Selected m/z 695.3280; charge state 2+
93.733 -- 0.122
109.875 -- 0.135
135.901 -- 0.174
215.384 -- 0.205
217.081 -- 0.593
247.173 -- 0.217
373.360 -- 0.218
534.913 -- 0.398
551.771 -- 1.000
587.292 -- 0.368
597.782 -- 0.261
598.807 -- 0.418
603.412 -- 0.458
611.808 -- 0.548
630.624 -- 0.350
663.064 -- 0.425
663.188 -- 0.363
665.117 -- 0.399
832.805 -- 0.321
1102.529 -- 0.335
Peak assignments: 1102.529 (y10+); 551.771 (y10++); 587.292 (y11++ +A); 217.081 (b2+ +SE)
Shortlist:
#1 SEAPKEEAGETNK, 60%
Observed mass: 1388.641 Da

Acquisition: Experimental condition: organism: Saccharomyces cerevisiae. Cleavage enzyme: trypsin. Spectra were acquired by HCD fragmentation.